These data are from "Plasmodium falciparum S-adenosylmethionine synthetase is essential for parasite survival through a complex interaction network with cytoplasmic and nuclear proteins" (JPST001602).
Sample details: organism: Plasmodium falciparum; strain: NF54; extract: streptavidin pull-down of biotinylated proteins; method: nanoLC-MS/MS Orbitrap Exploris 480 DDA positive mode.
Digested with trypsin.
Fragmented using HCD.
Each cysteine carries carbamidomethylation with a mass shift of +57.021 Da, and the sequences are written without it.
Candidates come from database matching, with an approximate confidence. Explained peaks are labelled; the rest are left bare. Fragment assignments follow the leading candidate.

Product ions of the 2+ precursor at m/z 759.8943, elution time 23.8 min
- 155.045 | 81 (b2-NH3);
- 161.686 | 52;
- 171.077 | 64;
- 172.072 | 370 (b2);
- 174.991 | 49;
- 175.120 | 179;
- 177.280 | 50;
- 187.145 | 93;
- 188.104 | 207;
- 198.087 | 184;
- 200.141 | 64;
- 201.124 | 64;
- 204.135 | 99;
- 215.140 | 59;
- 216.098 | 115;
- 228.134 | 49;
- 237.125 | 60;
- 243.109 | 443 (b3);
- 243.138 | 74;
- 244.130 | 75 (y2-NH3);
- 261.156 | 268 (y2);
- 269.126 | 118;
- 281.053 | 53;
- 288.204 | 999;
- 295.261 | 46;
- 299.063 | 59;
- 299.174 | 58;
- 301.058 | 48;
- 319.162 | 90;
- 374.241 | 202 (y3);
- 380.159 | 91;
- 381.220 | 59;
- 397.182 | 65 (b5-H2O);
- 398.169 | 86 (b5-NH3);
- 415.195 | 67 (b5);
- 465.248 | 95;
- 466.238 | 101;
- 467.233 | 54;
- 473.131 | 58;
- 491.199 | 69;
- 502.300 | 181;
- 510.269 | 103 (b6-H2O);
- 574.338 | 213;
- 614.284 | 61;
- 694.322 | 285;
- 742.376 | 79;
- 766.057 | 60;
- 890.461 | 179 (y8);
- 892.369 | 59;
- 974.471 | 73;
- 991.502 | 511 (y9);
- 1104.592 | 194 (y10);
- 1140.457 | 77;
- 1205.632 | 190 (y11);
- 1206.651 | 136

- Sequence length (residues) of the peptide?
  Number of residues: 15.

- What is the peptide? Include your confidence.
  GNAATITSNDSILNK, probability 99%